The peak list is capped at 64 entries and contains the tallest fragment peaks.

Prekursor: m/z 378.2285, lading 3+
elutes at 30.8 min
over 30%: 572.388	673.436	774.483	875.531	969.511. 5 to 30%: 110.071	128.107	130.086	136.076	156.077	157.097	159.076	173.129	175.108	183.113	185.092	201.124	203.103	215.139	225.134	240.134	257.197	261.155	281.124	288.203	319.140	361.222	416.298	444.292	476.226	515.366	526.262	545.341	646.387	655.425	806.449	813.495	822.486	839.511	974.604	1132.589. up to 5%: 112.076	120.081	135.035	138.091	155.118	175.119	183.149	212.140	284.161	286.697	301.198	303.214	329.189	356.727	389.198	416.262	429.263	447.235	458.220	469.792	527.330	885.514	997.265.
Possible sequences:
1. GTVTTTGVLRK (99%)
Formula: C48H89N15O16; Mass error: +2.2 ppm; Share of listed intensity explained: 57%; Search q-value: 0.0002; Source protein: Obscurin (OBSCN, Q5VST9); Protein positions: 7543-7553; Observed mass: 1131.664 Da; Order not fixed by the main ion series: G1-T2, R10-K11
Peak labels:
* 673.436 = y6
* 774.483 = y7
* 875.531 = y8
* 572.388 = y5
* 173.129 = internal TV-CO
* 416.298 = y3
* 130.086 = y1-NH3
* 515.366 = y4
* 655.425 = y6-H2O
* 175.108 = internal TT-CO
* 185.092 = internal TT-H2O
* 157.097 = internal GV
* 201.124 = internal TV
* 240.134 = b3-H2O
* 203.103 = internal TT
* 159.076 = b2
* 974.604 = y9
* 183.113 = internal TV-H2O
* 286.697 = y5++
* 303.214 = y2
* 429.263 = y8-H2O++

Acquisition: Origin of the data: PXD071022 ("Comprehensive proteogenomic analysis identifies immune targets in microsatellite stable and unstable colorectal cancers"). Sample from Homo sapiens. Conditions of this sample: material: primary tumor tissue (colon); clinical group: colorectal adenocarcinoma; extract: HLA class I peptides (W6/32 immunoprecipitation). The peptides under study were measured in the absence of a protease digestion step. MS instrument: Orbitrap Ascend.